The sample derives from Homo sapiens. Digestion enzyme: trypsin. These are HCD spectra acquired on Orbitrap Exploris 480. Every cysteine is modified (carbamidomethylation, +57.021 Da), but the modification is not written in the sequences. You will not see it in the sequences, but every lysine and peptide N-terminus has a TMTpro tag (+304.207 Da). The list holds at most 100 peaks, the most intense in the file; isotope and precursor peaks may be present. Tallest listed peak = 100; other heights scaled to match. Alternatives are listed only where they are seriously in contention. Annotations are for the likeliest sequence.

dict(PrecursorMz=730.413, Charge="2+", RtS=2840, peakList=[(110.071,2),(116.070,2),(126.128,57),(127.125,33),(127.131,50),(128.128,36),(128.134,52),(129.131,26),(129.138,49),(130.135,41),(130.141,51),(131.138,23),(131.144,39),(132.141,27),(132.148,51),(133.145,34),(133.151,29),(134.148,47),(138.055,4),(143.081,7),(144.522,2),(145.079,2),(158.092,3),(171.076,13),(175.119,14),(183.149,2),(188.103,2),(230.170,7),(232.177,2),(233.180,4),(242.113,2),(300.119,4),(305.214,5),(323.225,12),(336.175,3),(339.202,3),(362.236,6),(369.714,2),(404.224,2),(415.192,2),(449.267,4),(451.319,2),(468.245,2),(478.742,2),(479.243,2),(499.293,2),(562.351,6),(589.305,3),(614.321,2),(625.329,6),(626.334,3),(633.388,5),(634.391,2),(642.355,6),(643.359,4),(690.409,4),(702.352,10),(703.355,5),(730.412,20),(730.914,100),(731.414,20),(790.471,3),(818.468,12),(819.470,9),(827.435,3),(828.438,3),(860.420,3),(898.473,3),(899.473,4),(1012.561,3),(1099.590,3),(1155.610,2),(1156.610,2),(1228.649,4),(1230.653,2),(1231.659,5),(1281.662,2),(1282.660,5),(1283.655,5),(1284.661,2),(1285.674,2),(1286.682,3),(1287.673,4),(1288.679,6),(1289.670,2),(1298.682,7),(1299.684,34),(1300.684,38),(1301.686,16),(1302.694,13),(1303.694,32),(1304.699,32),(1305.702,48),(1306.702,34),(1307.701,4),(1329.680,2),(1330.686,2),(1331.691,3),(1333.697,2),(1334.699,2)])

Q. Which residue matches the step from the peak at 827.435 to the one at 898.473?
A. For a gap of 71.038, the match is alanine (A), with residue mass 71.037.

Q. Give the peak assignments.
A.
ion	m/z
y1 +R	175.119
y5	642.355
y7 +GQ	827.435
y8 +A	898.473
b1 +G	362.236
b2 +S	449.267
b3 +L	562.351
b4 +A	633.388
b5 +G	690.409
b6 +Q	818.468
y1-NH3	158.092
y3-NH3	415.192
y5-NH3	625.329
a6	790.471
precursor^2	730.412
whole tag	305.214
reporter	126.128
reporter	127.125
reporter	127.131
reporter	128.128
reporter	128.134
reporter	129.131
reporter	129.138
reporter	130.135
reporter	130.141
reporter	131.138
reporter	131.144
reporter	132.141
reporter	132.148
reporter	133.145
reporter	133.151
reporter	134.148
y5-NH3+i	626.334
b4+i	634.391
y5+i	643.359
b6+i	819.470

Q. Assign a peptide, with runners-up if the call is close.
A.
- GSLAGQPLQER | 99%

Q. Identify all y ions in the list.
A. y1, y5, y7 and y8.

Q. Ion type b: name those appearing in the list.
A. b1, b2, b3, b4, b5 and b6.